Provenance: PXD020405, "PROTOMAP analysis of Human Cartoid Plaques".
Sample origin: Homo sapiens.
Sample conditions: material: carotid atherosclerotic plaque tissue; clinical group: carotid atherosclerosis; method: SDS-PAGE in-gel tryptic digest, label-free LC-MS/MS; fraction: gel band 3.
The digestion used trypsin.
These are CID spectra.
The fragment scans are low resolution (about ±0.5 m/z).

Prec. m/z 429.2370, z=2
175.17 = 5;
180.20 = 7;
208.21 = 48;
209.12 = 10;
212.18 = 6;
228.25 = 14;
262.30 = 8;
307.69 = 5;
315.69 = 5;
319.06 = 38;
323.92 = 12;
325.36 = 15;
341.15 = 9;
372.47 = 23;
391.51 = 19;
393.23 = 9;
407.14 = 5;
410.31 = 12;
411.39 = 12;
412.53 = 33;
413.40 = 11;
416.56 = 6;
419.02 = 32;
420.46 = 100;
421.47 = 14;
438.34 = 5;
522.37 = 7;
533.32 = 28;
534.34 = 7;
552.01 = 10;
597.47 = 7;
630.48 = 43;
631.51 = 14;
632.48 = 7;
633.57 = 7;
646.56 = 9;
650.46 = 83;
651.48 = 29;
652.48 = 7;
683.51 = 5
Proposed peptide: NPLIC[+71.0371]AR, probability 0.75; or none of these, probability 0.25
Measured neutral mass: 856.459 Da
Fragment annotation: 175.17 [y1]; 533.32 [y4]; 646.56 [y5]; 323.92 [y5 2+]; 372.47 [y6 2+]; 212.18 [b2]; 325.36 [b3]; 438.34 [b4]; 683.51 [b6]; 228.25 [y2-H2O]; 534.34 [y4 M+1]